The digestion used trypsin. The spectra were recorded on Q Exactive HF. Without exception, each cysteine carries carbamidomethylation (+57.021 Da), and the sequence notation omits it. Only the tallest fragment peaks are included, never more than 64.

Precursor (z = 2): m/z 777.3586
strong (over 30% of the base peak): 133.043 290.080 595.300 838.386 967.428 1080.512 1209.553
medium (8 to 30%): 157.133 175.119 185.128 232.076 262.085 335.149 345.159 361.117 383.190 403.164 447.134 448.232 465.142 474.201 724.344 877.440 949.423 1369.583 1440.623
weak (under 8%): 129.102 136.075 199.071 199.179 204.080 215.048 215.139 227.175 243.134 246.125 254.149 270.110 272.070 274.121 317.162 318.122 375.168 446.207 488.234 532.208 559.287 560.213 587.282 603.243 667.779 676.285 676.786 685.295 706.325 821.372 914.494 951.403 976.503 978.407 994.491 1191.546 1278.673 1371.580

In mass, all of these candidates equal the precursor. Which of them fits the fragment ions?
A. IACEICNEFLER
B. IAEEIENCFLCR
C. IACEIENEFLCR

C, IACEIENEFLCR. Matched fragment ions of the b and y series: 11 for A, 8 for B and 16 for C.

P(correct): 0.99
Matched peaks: 133.043: Imm-C(cam), 157.133: a2, 175.119: y1, 185.128: b2, 204.080: AC-CO internal, 215.139: EI-CO internal, 232.076: AC internal, 243.134: EI internal, 246.125: LC-CO internal, 262.085: CE-CO internal, 272.070: CE-H2O internal, 274.121: LC internal, 290.080: CE internal, 317.162: a3, 318.122: y2-NH3, 335.149: y2, 345.159: b3, 361.117: ACE internal, 403.164: CEI internal, 446.207: a4, 448.232: y3, 474.201: b4, 532.208: CEIE internal, 559.287: a5, 587.282: b5, 595.300: y4, 676.285: y10-H2O 2+, 676.786: y10-NH3 2+, 685.295: y10 2+, 724.344: y5, 838.386: y6, 949.423: y7-H2O, 967.428: y7, 1080.512: y8, 1191.546: y9-H2O, 1209.553: y9, 1369.583: y10, 1440.623: y11